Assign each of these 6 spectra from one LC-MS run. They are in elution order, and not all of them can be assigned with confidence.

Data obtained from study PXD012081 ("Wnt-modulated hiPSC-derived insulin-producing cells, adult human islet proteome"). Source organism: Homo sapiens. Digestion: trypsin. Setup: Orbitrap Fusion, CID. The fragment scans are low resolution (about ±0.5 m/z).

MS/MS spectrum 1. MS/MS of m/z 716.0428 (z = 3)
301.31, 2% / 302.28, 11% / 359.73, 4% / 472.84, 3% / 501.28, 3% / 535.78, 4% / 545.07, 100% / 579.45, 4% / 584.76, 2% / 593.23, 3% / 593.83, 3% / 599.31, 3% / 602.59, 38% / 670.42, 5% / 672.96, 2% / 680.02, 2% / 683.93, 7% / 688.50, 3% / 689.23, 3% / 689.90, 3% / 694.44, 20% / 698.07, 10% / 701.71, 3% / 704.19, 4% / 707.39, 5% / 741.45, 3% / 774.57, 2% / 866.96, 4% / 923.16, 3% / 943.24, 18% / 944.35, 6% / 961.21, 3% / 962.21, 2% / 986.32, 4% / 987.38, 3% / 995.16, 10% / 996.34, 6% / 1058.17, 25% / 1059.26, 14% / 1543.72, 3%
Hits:
#1 [TMT6plex]-ALGQAASDN[Deamidated]SGPEDAK[TMT6plex]R 98%
Monoisotopic mass: 2145.1068 Da | Precursor mass error: -0.1 ppm | Precursor neutral mass: 2145.107 Da
Peak annotations: b1+ (301.31); y3++ (302.28); y4++ (359.73); y7++ (501.28); y8-H2O++ (535.78); y8++ (545.07); b4+ (599.31); y9++ (602.59); b5+ (670.42); y11-H2O++ (694.44); b6+ (741.45); y13++ (774.57); y15++ (866.96); b8+ (943.24); b16++ (986.32); b9+ (1058.17); b9+ isotope (1059.26); b14+ (1543.72)

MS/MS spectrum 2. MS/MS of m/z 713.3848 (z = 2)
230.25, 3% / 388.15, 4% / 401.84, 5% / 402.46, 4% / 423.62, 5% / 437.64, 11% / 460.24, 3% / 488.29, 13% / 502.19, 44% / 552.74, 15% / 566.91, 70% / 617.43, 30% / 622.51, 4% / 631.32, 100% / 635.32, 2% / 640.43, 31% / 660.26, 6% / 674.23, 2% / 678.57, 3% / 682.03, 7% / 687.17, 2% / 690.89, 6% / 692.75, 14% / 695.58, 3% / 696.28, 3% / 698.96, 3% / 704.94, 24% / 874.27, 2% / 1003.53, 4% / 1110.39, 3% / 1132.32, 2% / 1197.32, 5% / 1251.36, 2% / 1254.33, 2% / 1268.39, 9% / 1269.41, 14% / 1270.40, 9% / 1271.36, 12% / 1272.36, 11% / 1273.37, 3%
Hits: not identified
Precursor neutral mass: 1424.755 Da

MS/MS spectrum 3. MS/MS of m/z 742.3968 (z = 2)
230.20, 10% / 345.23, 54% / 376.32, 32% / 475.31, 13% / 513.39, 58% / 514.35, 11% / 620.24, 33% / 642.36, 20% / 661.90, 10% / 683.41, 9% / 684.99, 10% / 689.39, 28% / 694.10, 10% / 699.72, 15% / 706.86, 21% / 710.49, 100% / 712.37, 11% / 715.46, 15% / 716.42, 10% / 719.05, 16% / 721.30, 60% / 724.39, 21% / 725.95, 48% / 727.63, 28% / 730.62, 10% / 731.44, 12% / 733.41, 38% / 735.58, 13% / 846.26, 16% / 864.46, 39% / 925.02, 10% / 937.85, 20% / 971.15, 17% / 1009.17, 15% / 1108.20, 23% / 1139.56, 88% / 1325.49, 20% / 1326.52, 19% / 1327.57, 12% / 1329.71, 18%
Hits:
#1 [TMT6plex]-N[Deamidated]C[Carbamidomethyl]DEFLVK[TMT6plex] 98%
Monoisotopic mass: 1482.7794 Da | Precursor mass error: -0.2 ppm | Precursor neutral mass: 1482.779 Da
Peak annotations: b1+ (345.23); y1+ (376.32); y2+ (475.31); b3+ (620.24); parent-H2O++ (733.41); y4+ (735.58); y5+ (864.46); y7+ (1139.56)

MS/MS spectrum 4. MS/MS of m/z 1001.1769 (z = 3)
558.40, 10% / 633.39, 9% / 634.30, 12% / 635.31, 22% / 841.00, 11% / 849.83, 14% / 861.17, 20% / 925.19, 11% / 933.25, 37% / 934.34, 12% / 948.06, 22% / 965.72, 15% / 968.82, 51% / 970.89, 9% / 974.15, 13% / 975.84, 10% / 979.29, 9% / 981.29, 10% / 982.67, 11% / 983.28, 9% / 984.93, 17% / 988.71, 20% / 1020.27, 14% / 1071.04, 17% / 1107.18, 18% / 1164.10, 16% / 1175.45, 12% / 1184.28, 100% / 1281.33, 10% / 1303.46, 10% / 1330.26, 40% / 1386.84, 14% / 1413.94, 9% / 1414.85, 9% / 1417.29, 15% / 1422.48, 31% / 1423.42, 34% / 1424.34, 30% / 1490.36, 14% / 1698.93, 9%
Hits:
#1 [TMT6plex]-LYQPEYQEVSTEEQREEISGK[TMT6plex] via the M+1 peak 35%
#2 [TMT6plex]-LYQ[Deamidated]PEYQEVSTEEQREEISGK[TMT6plex] 20%
Either deamidation, or the instrument picked a heavier isotope.
Precursor neutral mass: 3000.509 Da (M+1 peak)
Peak annotations under the best match: y4+ (633.39); b3+ (634.30); y13++ (861.17); b14-H2O++ (968.82); y16++ (1071.04); y18++ (1184.28)

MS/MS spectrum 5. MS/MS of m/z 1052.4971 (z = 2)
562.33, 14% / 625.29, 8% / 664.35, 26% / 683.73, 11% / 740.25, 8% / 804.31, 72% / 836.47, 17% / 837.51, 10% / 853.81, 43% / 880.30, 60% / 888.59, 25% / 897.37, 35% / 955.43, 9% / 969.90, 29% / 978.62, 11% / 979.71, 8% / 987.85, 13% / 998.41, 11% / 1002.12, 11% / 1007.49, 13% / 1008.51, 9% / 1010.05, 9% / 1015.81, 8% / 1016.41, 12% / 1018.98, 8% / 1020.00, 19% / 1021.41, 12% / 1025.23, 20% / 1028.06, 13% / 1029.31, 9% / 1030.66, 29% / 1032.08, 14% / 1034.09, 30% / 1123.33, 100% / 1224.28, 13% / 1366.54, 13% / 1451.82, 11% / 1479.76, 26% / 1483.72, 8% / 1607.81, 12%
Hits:
#1 [TMT6plex]-RYDTDQDGWIQVSYE 99%
Monoisotopic mass: 2102.9748 Da | Precursor mass error: +2.3 ppm | Precursor neutral mass: 2102.980 Da | Specificity: one end was not made by the enzyme
Peak annotations: b7++ (562.33); y5+ (625.29); b3+ (664.35); b9++ (683.73); b10++ (740.25); b11++ (804.31); b12++ (853.81); b5+ (880.30); b13++ (897.37); b7+ (1123.33); y10+ (1224.28); b9+ (1366.54); b10+ (1479.76); b11+ (1607.81)

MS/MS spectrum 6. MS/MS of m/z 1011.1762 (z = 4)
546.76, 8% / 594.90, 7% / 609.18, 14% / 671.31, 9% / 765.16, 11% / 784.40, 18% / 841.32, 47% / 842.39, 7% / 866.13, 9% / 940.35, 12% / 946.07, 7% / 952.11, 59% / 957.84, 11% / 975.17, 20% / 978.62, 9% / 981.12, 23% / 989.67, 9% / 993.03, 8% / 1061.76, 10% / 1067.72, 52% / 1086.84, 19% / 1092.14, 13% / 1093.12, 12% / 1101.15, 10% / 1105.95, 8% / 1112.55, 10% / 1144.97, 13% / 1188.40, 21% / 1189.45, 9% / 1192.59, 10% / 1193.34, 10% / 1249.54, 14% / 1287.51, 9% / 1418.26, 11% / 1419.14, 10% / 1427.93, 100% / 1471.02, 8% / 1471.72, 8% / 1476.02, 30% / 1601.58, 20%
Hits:
#1 [TMT6plex]-ETPNLGPYSPC[Carbamidomethyl]VLC[Carbamidomethyl]AC[Carbamidomethyl]N[Deamidated]GHSETC[Carbamidomethyl]DPETGVC[Carbamidomethyl]NC[Carbamidomethyl]R 75%
Precursor neutral mass: 4040.676 Da
Peak annotations: y9++ (546.76); b9++ (594.90); y4+ (609.18); b4+ (671.31); y6+ (765.16); b5+ (784.40); b6+ (841.32); b6+ isotope (842.39); y7+ (866.13); y16++ (940.35); y24-H2O+++ (946.07); y24+++ (952.11); y25+++ (981.12); y27+++ (1067.72); y28+++ (1086.84); y9+ (1092.14); b9+ (1188.40); b9+ isotope (1189.45); y20++ (1192.59); y21++ (1249.54); b21++ (1287.51); b23++ (1418.26); y24++ (1427.93); y25++ (1471.02); b24++ (1476.02); y27++ (1601.58)